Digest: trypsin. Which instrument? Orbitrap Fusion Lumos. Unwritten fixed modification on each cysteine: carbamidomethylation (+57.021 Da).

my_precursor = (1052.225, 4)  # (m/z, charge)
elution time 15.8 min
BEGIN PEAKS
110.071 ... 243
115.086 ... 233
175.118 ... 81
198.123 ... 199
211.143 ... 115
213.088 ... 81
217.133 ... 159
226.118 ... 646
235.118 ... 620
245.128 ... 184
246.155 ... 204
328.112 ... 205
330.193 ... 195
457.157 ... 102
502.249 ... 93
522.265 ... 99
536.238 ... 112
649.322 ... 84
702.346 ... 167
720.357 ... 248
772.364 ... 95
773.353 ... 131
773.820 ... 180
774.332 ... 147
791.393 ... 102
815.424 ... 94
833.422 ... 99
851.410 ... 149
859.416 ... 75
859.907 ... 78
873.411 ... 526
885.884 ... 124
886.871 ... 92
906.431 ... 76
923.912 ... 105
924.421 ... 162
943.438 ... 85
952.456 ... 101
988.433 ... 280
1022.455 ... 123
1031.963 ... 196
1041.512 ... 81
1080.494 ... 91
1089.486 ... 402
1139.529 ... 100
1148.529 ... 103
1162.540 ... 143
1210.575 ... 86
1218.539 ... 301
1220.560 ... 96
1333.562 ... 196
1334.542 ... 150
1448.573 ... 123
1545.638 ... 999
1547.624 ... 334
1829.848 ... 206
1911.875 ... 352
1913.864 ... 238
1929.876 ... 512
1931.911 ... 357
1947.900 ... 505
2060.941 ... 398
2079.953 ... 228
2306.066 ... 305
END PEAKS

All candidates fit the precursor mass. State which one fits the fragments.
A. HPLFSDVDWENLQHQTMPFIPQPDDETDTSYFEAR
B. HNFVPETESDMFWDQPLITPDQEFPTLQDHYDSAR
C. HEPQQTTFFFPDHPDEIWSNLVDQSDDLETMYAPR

(A)
b and y ions matched in the spectrum: 17 for A, 2 for B and 2 for C.

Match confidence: firm
Fragment annotation: y1 175.118; y2 246.155; y4 522.265; y6 772.364; y7 873.411; y8 988.433; y9 1089.486; y10 1218.539; y11 1333.562; y12 1448.573; y13 1545.638; y15^2 885.884; y32^2 1929.876; b2 235.118; b14^2 859.907; b15^2 923.912; b16 1947.900; y9-H2O^2 536.238; b3-H2O 330.193; b15-NH3 1829.848; b17-H2O 2060.941; b19-NH3 2306.066; internal PQ-CO 198.123; internal PL 211.143; internal PD 213.088; internal PF-CO 217.133; internal PQ 226.118; internal PF 245.128; internal PDD 328.112; internal PDDE 457.157; imm. H 110.071; b15^2 iso1 924.421